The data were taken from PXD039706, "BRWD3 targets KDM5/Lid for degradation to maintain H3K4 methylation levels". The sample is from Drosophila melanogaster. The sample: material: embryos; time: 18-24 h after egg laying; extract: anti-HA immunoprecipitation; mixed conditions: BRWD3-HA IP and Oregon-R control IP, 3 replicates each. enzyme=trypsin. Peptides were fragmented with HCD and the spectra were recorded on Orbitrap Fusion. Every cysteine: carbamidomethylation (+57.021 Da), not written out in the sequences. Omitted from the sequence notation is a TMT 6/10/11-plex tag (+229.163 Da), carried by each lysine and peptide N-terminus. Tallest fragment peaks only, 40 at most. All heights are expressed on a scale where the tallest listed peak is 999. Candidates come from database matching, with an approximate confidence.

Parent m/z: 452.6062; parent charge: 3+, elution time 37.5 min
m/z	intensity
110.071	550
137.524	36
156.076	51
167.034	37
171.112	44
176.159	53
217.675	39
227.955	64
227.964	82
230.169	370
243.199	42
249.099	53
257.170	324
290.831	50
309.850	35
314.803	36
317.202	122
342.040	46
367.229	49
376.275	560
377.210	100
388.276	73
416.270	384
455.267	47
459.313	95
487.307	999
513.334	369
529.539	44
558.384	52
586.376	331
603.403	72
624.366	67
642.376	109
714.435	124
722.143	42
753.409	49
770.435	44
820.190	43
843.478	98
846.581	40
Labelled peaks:
110.071 imm H
171.112 int(VA)
230.169 intact tag
257.170 y2^2
317.202 b1
376.275 y1
377.210 y4-NH3^2
388.276 a2
416.270 b2
459.313 a3
487.307 b3
513.334 y2
558.384 a4
586.376 b4
624.366 y3-H2O
642.376 y3
714.435 b5
753.409 y4-NH3
770.435 y4
843.478 b6
Proposed peptide: SVAVQEHK
P(correct): 0.99
Modifications: only the fixed ones | Formula: C54[13C]8H104N14[15N]2O17 | Monoisotopic mass: 1354.7974 Da | Error: -0.5 ppm | Explained intensity: 84% | Backbone bonds with an ion: 7 of 7 | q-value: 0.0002 | Taxon: Drosophila melanogaster | Residues whose order the peaks leave open: none